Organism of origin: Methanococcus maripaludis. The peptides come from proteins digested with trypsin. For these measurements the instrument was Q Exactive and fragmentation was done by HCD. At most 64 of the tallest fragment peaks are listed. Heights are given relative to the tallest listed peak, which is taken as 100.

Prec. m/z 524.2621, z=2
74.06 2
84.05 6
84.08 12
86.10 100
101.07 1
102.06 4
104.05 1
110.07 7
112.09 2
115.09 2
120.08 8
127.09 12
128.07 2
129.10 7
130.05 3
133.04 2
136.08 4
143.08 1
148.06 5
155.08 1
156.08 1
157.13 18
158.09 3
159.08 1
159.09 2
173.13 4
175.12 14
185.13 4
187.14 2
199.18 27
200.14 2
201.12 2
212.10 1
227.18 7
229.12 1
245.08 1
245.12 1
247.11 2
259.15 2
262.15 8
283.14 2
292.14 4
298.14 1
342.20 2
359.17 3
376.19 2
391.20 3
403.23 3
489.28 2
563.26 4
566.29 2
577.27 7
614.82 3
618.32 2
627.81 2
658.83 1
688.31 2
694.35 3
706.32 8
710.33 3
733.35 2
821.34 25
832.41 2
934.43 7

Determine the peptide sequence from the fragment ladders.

The precursor sits at m/z 524.2621 with charge 2+, so the neutral mass is 1046.510 Da.

y ladder as read from the C-terminus, with water plus a proton (19.018) as the base:
y1 175.12: +156.10 = R
y2 262.15: +87.03 = S
y3 391.20: +129.05 = E
y4 577.27: +186.07 = W
y5 706.32: +129.05 = E
y6 821.34: +115.02 = D
y7 934.43: +113.09 = L/I
Mass difference, last y ion to MH+: 113.09 = L/I

Stepping through the b ions from the N-terminus, beginning from a proton (1.007):
b2 227.18: +226.17 = a mass that would fit L/I + L/I
b3 342.20: +115.02 = D

The peptide in the match is ILDEWESR, at 1046.503 Da by calculation. The ladders do not distinguish L from I.

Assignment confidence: 99%
Annotated peaks: 86.10 (immonium L/I), 199.18 (a2), 821.34 (y6), 175.12 (y1), 706.32 (y5), 262.15 (y2), 934.43 (y7), 577.27 (y4), 227.18 (b2), 84.05 (immonium E-18), 102.06 (immonium E), 158.09 (y1-17), 391.20 (y3), 159.09 (immonium W), 688.31 (y5-18), 112.09 (immonium R-17), 342.20 (b3), 201.12 (int. LD-28), 245.08 (int. DE), 229.12 (int. LD), 245.12 (y2-17)